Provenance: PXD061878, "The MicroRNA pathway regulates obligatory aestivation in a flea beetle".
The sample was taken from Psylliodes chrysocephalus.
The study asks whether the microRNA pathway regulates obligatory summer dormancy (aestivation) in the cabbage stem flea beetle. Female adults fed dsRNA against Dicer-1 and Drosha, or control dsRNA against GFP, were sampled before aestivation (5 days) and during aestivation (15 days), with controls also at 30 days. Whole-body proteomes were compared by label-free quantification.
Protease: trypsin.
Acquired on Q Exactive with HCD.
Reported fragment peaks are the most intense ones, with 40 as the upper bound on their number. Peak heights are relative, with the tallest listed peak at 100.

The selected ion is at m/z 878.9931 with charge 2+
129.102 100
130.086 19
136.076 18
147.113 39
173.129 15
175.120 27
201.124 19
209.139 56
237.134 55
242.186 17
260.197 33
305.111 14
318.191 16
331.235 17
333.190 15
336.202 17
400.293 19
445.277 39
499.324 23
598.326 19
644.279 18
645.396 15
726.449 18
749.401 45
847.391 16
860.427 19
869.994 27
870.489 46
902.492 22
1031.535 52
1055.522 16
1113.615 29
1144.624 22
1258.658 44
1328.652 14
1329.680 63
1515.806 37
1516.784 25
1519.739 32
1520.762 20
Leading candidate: KLSVANIEEQTVNAIK, 0.99
Monoisotopic mass: 1755.9731 Da | Precursor error: -0.8 ppm | Bond coverage: 10 of 15 | Organism: Psylliodes chrysocephalus
Explained peaks:
129.102: y1-H2O
130.086: y1-NH3
147.113: y1
173.129: internal LS-CO
201.124: internal LS
242.186: b2
260.197: y2
331.235: y3
445.277: y4
499.324: b5
598.326: b11-H2O++
645.396: y6
726.449: b7
749.401: b14++
869.994: p-H2O++
870.489: p-NH3++
902.492: y8
1031.535: y9
1144.624: y10
1258.658: y11
1515.806: y14